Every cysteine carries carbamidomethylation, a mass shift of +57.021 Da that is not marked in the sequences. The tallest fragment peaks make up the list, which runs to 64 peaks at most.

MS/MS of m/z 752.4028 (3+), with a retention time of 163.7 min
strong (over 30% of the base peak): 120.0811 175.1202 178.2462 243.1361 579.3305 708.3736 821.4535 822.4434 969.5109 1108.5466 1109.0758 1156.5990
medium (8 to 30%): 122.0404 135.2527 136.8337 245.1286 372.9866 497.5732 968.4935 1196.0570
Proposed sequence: LEILNVTGSTASTFLEYIQR
Certainty: 0.90
Alternative assignments: none
Elemental formula: C101H163N25O33; Mass error: +0.9 ppm; Explained intensity: 49%; Backbone bonds with an ion: 6 of 19; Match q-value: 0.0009; Taxon: Caenorhabditis elegans
Assignments: y(1) (175.1202); y(4) (579.3305); y(5) (708.3736); y(6) (821.4535); y(9) (1156.5990); b(2) (243.1361); imm. F (120.0811)

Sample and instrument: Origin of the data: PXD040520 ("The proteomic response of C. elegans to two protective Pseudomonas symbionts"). Species of origin: Caenorhabditis elegans. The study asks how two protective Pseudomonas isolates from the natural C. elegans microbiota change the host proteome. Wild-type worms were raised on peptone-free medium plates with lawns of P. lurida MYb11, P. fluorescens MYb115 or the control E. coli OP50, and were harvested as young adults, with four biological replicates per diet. Conditions of this sample: material: whole body; genotype: wild type; treatment: Pseudomonas lurida MYb11; time: 12 h post L4 (young adult); medium: peptone-free medium plates. Enzyme used for proteolysis: trypsin. Mass spectrometer: Orbitrap Fusion Lumos. Fragmentation method: HCD.